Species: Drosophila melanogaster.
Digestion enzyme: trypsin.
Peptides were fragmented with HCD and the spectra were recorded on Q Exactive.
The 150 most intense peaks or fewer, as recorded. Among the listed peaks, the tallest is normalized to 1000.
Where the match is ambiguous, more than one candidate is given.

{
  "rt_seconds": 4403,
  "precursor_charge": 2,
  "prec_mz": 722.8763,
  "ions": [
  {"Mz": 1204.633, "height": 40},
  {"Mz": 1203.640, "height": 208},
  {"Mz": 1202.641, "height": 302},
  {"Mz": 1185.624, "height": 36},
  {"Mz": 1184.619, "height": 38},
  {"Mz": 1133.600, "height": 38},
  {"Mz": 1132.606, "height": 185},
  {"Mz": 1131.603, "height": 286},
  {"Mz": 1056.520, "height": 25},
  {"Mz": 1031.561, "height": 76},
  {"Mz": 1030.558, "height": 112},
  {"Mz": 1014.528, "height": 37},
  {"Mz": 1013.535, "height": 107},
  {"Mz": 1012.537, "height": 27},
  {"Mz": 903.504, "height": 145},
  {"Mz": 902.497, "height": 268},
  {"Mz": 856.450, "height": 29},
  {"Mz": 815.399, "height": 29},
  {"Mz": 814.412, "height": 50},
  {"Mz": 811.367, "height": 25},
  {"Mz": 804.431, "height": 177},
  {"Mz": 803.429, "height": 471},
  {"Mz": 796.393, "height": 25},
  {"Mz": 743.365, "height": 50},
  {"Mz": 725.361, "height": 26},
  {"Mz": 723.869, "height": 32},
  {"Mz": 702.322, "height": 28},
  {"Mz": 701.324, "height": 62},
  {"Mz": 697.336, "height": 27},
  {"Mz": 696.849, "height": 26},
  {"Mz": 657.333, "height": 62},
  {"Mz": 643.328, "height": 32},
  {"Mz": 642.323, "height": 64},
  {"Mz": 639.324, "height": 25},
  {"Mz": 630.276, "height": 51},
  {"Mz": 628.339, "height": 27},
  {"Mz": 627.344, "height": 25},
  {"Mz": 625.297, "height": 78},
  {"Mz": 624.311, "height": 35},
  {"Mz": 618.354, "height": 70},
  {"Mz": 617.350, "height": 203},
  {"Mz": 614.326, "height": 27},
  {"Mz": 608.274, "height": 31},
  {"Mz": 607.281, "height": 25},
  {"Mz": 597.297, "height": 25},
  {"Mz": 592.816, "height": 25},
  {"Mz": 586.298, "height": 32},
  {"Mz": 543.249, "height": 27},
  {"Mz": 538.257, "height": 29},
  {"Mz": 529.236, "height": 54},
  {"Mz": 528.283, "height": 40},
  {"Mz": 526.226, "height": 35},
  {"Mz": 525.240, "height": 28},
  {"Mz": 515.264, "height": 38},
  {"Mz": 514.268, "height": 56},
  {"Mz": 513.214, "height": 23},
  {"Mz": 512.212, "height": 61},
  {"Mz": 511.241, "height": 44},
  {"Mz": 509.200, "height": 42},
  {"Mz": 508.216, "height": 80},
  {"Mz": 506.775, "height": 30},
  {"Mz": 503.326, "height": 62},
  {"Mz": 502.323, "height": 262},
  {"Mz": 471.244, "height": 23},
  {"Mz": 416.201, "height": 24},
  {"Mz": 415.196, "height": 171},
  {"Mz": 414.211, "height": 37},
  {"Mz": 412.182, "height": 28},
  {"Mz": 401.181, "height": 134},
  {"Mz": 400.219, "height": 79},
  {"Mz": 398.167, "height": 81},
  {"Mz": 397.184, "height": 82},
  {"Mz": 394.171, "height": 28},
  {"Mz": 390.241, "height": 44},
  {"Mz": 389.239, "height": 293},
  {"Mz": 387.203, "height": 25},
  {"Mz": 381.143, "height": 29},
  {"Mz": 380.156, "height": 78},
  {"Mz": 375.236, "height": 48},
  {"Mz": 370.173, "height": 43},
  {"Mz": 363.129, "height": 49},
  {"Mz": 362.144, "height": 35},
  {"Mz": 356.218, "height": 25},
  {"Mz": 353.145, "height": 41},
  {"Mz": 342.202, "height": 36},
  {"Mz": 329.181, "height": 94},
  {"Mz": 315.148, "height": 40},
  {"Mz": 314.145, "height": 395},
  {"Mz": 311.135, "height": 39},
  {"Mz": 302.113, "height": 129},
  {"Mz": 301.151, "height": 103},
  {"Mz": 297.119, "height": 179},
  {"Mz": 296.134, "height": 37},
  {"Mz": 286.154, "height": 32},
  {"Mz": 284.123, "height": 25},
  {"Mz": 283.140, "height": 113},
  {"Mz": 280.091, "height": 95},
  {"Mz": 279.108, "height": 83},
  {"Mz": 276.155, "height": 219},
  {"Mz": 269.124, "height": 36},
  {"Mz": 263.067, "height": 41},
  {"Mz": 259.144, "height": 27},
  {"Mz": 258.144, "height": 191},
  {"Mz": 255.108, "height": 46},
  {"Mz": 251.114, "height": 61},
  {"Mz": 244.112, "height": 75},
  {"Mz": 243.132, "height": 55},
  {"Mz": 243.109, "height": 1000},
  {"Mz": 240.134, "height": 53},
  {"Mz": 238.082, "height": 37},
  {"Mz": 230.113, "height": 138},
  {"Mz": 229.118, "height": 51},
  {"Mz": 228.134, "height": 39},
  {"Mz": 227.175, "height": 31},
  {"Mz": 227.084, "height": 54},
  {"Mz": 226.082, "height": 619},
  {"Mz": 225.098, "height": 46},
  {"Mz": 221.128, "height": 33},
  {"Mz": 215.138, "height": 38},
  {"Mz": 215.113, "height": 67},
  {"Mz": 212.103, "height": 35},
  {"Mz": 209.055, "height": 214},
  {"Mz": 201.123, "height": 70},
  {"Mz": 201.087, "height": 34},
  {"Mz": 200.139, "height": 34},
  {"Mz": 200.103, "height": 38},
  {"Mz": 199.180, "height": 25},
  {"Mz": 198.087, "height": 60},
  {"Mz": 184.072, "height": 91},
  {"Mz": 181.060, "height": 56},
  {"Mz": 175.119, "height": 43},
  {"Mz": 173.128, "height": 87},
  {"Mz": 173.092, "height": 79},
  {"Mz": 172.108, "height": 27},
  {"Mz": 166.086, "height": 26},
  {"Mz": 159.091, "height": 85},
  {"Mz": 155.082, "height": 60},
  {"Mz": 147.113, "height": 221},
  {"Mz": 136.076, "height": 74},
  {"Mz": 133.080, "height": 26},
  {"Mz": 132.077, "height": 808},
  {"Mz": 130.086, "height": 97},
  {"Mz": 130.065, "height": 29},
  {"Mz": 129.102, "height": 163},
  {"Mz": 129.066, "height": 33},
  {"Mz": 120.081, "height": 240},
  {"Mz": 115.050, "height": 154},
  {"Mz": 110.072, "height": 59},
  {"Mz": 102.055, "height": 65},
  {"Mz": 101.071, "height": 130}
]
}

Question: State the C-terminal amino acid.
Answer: Lysine, i.e. K.

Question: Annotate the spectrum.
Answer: 101.071 imm. Q, 102.055 imm. E, 129.102 y1-H2O, 130.086 y1-NH3, 147.113 y1, 155.082 internal AT-H2O, 159.091 imm. W, 172.108 internal QA-CO, 173.092 internal AT, 199.180 internal IL-CO, 200.103 internal QA, 200.139 internal QV-CO, 201.123 internal DI-CO, 212.103 internal TQ-H2O, 215.113 a2, 215.138 internal LE-CO, 225.098 b2-H2O, 226.082 b2-NH3, 227.084 b2-NH3 iso1, 227.175 internal IL, 228.134 internal QV, 229.118 internal DI, 230.113 internal TQ, 243.109 b2, 243.132 internal LE, 244.112 b2 iso1, 258.144 y2-H2O, 259.144 y2-H2O iso1, 276.155 y2, 283.140 internal QAT-H2O, 286.154 a3, 296.134 b3-H2O, 297.119 b3-NH3, 301.151 internal QAT, 302.113 internal WD, 314.145 b3, 315.148 b3 iso1, 329.181 internal TQV, 342.202 internal DIL, 356.218 internal ILE, 389.239 y3, 390.241 y3 iso1, 397.184 b4-H2O, 398.167 b4-NH3, 400.219 internal ATQV, 401.181 internal VWD, 414.211 internal QVW, 415.196 b4, 416.201 b4 iso1, 471.244 internal DILE, 502.323 y4, 503.326 y4 iso1, 506.775 y8-H2O^2, 514.268 internal VWDI, 515.264 internal TQVW, 525.240 b5-H2O, 526.226 b5-NH3, 528.283 internal WDIL, 529.236 internal QVWD, 543.249 b5, 592.816 y10-H2O^2, 614.326 a6, 617.350 y5, 618.354 y5 iso1, 624.311 b6-H2O, 625.297 b6-NH3, 642.323 b6, 643.328 b6 iso1, 803.429 y6, 804.431 y6 iso1, 811.367 b7-NH3, 902.497 y7, 903.504 y7 iso1, 1012.537 y8-H2O, 1013.535 y8-NH3, 1030.558 y8, 1031.561 y8 iso1, 1131.603 y9, 1132.606 y9 iso1, 1133.600 y9 iso2, 1202.641 y10, 1203.640 y10 iso1, 1204.633 y10 iso2

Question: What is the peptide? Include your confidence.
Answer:
#1 NQATQVWDILEK [confident]

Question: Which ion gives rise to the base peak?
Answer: The ion observed at m/z 243.109 is b2. It represents the first 2 residues (NQ), charge 1+.